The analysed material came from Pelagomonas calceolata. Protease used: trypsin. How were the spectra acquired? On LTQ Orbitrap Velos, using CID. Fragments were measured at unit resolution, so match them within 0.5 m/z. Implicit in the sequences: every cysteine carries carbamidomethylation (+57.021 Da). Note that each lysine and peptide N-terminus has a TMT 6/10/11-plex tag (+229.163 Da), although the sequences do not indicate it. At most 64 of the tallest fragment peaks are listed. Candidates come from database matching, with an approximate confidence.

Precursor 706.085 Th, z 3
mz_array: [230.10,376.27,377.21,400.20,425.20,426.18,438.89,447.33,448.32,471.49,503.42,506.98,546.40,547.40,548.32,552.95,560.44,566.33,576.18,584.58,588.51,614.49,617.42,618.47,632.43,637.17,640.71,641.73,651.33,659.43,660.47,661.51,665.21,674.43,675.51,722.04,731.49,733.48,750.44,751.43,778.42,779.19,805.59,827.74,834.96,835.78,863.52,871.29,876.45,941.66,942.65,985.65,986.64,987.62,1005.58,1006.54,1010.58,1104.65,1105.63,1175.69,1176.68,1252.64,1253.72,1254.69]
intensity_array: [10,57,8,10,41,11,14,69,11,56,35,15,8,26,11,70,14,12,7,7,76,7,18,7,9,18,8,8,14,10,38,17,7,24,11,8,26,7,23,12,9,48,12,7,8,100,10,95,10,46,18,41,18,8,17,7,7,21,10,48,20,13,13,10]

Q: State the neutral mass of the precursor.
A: 2115.233 Da, the result of (m/z minus 1.00728) times 3.

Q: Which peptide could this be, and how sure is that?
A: {"AYIDIAEVAPIGGGLAK": "confident, 99%"}

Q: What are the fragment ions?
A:
* 376.27 = y1
* 377.21 = y1 13C
* 438.89 = b6 2+
* 447.33 = y2
* 448.32 = y2 13C
* 471.49 = y8 2+
* 503.42 = b7 2+
* 506.98 = y9 2+
* 552.95 = b8 2+
* 560.44 = y3
* 588.51 = b9 2+
* 617.42 = y4
* 618.47 = y4 13C
* 637.17 = b10 2+
* 674.43 = y5
* 675.51 = y5 13C
* 722.04 = b12 2+
* 731.49 = y6
* 750.44 = b13 2+
* 779.19 = b14 2+
* 805.59 = b5
* 835.78 = b15 2+
* 871.29 = b16 2+
* 876.45 = b6
* 941.66 = y8
* 942.65 = y8 13C
* 1005.58 = b7
* 1006.54 = b7 13C
* 1104.65 = b8
* 1105.63 = b8 13C
* 1175.69 = b9
* 1176.68 = b9 13C

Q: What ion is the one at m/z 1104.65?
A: m/z 1104.65 is labelled b8, which refers to the first 8 residues (AYIDIAEV), charge 1+.

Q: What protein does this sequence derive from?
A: Thioredoxin domain-containing protein (PECAL_1P21310, A0A8J2WXM7), residues 188 to 204.

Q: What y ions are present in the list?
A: y1, y2, y3, y4, y5, y6, y8 and y9.